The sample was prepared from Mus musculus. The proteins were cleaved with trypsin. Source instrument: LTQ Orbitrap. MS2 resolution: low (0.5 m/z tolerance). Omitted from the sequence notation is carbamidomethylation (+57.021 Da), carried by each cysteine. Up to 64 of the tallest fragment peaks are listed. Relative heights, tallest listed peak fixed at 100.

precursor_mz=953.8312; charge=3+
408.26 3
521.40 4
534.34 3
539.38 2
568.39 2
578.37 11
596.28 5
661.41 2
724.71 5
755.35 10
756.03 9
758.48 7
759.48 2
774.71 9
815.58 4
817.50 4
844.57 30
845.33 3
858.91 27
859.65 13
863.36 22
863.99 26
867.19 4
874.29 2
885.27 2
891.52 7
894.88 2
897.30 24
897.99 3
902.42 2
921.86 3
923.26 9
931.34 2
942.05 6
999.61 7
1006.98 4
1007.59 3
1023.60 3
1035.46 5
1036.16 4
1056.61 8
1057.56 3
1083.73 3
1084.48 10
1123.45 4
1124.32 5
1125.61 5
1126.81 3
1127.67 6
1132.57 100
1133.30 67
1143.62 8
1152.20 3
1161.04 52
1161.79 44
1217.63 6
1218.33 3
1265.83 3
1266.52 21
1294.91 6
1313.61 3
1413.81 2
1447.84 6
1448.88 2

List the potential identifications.
* GLTGPIGPPGPAGAPGDK[Label:13C(6)]GEAGPSGPPGPTGAR[Label:13C(6)] | almost certain, 99%

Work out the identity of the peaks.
{"y26^2": 1132.57, "y27^2": 1161.04, "y29^3": 844.57, "y19^2": 858.91, "y31^3": 897.30, "y29^2": 1266.52, "b7-H2O": 578.37, "y26^3": 755.35, "y25^2": 1084.48, "y27^3": 774.71, "y21^2": 923.26, "y12": 1056.61, "b14": 1143.62, "y11": 999.61, "y8": 758.48, "y16": 1447.84, "y13": 1127.67, "y30^2": 1294.91, "b6-H2O": 521.40, "b20^2": 867.19, "y23^2": 1006.98, "y9": 815.58, "y15": 1313.61, "y12 isotope": 1057.56, "b6": 539.38, "a7": 568.39, "y16 isotope": 1448.88, "y7": 661.41, "y8 isotope": 759.48}

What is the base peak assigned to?
m/z 1132.57 = y26^2; the last 26 residues (PPGPAGAPGDKGEAGPSGPPGPTGAR), charge 2+.

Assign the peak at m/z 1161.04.
The ion observed at m/z 1161.04 is y27^2. It represents the last 27 residues (GPPGPAGAPGDKGEAGPSGPPGPTGAR), charge 2+.